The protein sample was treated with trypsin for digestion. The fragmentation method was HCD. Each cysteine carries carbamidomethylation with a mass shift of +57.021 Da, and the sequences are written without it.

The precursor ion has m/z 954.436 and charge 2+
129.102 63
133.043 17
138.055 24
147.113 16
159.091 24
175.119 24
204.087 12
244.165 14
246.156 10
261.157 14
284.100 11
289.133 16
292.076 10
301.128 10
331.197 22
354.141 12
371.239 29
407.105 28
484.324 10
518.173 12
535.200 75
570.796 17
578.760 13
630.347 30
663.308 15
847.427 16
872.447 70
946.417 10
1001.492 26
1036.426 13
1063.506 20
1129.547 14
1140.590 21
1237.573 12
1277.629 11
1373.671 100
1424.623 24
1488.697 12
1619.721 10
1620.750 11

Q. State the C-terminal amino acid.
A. R, that is, arginine.

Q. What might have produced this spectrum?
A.
  KCMDPFQEPCMLPVR 99%

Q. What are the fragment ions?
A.
m/z 175.119: y1 +R
m/z 371.239: y3 +PV
m/z 484.324: y4 +L
m/z 872.447: y7 +PCM
m/z 1001.492: y8 +E
m/z 1129.547: y9 +Q
m/z 1373.671: y11 +PF
m/z 1488.697: y12 +D
m/z 289.133: b2 +KC
m/z 535.200: b4 +MD
m/z 1036.426: b8
m/z 518.173: b4-NH3
m/z 292.076: int. CM
m/z 407.105: int. CMD
m/z 133.043: imm(C(cam))

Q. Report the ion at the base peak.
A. m/z 1373.671 is labelled y11, which refers to the last 11 residues (PFQEPCMLPVR), charge 1+.

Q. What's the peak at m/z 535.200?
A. That's b4 at m/z 535.200, in other words the first 4 residues (KCMD), charge 1+.

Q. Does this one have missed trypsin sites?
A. Yes, 1; the enzyme did not cut after K1.

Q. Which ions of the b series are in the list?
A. b2, b4 and b8.